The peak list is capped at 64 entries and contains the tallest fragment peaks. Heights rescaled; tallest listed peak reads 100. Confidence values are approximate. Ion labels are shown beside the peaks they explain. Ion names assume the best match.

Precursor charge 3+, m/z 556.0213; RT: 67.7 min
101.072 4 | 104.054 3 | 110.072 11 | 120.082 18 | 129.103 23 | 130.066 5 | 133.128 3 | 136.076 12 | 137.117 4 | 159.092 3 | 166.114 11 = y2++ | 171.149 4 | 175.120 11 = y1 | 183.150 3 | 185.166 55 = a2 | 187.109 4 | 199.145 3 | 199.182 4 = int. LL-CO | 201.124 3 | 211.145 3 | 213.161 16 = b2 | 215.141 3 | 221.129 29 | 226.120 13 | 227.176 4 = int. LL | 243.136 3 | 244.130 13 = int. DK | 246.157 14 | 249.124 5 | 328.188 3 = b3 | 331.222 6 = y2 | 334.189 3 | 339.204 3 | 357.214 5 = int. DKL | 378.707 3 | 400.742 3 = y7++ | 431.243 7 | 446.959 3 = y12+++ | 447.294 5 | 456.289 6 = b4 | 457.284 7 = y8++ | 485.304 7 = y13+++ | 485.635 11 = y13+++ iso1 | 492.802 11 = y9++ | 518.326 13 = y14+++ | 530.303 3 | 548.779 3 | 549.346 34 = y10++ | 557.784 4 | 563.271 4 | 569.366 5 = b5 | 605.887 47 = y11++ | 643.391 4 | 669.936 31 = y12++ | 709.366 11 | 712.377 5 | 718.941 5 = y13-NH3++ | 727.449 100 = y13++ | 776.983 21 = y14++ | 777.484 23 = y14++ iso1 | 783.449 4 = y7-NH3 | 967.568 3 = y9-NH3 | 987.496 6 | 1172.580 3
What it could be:
1. IVDKLLALGLVAERR	0.99
Modified residues: none; Error: +7.2 ppm; Cleavages seen: 10 of 14; Protein: Protein timeless homolog (TIMELESS, Q9UNS1); Protein's organism: Homo sapiens; Order not shown by the fragments: G9-E13

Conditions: Organism(s): Homo sapiens. Sample details: extract: whole proteome; method: triplex SILAC (light/medium/heavy), basic reversed-phase fractionation, Q Exactive; silac mix: light DMSO, medium lenalidomide 1 uM, heavy lenalidomide 10 uM; fraction: 14. The digestion used trypsin. These are HCD spectra.